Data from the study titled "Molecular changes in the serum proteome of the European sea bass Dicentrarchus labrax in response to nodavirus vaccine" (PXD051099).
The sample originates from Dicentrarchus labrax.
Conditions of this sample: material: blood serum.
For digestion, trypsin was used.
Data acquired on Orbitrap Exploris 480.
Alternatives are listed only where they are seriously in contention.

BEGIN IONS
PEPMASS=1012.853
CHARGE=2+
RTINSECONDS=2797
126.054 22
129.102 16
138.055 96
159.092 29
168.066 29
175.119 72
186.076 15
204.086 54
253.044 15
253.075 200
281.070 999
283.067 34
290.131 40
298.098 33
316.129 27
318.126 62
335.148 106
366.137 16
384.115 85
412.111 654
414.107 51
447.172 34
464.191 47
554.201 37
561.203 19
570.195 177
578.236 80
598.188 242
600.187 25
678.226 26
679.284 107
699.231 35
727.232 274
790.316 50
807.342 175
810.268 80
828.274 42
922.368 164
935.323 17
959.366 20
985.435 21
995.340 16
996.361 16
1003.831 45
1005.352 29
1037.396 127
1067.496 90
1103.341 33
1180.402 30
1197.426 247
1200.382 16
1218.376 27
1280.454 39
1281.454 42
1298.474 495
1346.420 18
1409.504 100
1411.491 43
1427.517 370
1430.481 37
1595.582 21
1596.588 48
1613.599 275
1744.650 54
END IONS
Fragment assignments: 175.12 y1, 335.15 y2, 464.19 y3, 578.24 y4, 679.28 y5, 807.34 y6, 922.37 y7, 1037.40 y8, 1197.43 y9, 1298.47 y10, 1427.52 y11, 1613.60 y12, 1744.65 y13, 281.07 b2, 412.11 b3, 598.19 b4, 727.23 b5, 828.27 b6, 1103.34 b8, 1346.42 b10, 318.13 y2-NH3, 561.20 y4-NH3, 790.32 y6-NH3, 1180.40 y9-NH3, 1280.45 y10-H2O, 1281.45 y10-NH3, 1409.50 y11-H2O, 1595.58 y12-H2O, 810.27 b6-H2O, 253.08 a2, 384.12 a3, 570.20 a4, 316.13 internal WE, 447.17 internal MWE, 159.09 immonium W
Best candidate: C(+39.99)HMWETC(+57.02)DDQTNEC(+57.02)R, 75%
Measured neutral mass: 2023.691 Da